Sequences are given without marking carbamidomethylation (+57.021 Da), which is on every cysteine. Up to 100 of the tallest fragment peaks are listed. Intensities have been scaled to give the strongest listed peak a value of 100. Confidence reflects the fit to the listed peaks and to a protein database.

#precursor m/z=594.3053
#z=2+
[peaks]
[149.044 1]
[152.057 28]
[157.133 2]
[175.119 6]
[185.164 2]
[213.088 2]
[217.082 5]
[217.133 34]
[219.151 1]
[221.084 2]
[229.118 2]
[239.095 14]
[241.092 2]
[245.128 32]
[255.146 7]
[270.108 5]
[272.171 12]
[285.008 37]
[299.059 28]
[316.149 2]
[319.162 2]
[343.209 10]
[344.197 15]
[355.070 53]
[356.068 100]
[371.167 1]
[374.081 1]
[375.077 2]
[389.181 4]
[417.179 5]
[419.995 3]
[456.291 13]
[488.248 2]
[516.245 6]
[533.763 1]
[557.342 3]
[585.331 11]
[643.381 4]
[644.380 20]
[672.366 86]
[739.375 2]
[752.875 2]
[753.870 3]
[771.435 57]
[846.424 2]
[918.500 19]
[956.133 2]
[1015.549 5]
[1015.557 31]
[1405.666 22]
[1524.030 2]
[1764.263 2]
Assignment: GDPFVSEIAPR (confident)
Chemical formula: C53H82N14O17
Theoretical neutral mass: 1186.5982 Da
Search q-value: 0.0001
Source protein: 3-phosphoinositide-dependent protein kinase 1 (pdk-1, Q9Y1J3)
Location: 436-446
Order taken from the database: G1-D2
Fragment matches:
mz,ion
175.119,y1
255.146,y2-NH3
270.108,b3
272.171,y2
316.149,VSE internal
343.209,y3
344.197,PFV internal
389.181,a4
417.179,b4
456.291,y4
488.248,a5
516.245,b5
585.331,y5
672.366,y6
771.435,y7
918.500,y8
1015.557,y9

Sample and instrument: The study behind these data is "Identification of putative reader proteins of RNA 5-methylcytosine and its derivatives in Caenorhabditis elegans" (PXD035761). The sample under study is from Caenorhabditis elegans. Sample details: material: whole worm lysate, RNA bait pulldown; time: gravid adult; medium: NGM plates with E. coli HB101. Proteolysis: trypsin. Data were collected on Q Exactive. The software merged each recognised isotope cluster into one peak at charge 1.